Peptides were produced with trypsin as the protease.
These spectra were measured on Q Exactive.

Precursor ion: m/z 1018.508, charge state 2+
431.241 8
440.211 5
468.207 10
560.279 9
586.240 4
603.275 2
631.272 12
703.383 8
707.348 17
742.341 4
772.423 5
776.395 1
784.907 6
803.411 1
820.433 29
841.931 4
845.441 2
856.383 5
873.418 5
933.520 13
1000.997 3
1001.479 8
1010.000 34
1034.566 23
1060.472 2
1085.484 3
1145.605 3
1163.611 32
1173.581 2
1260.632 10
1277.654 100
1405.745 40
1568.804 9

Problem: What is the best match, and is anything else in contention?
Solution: (-17.03)-QLENYKNETILFEQQR
Reliability: 0.99

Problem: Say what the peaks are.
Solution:
| m/z | ion |
|---|---|
| 431.241 | y3 |
| 560.279 | y4 |
| 707.348 | y5 |
| 820.433 | y6 |
| 933.520 | y7 |
| 1034.566 | y8 |
| 1163.611 | y9 |
| 1277.654 | y10 |
| 1405.745 | y11 |
| 703.383 | y11(2+) |
| 1568.804 | y12 |
| 784.907 | y12(2+) |
| 841.931 | y13(2+) |
| 468.207 | b4 |
| 631.272 | b5 |
| 873.418 | b7 |
| 803.411 | y6-NH3 |
| 1145.605 | y9-H2O |
| 1260.632 | y10-NH3 |
| 776.395 | y12-NH3(2+) |
| 742.341 | b6-NH3 |
| 856.383 | b7-NH3 |
| 1085.484 | b9-H2O |
| 603.275 | a5 |
| 1010.000 | precursor-NH3(2+) |

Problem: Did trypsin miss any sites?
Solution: After K6; 1 in total.

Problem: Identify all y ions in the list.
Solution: y3, y4, y5, y6, y7, y8, y9, y10, y11, y12 and y13.

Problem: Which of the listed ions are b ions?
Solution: b4, b5 and b7.

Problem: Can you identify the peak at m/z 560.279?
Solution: m/z 560.279 is labelled y4, which refers to the last 4 residues (EQQR), charge 1+.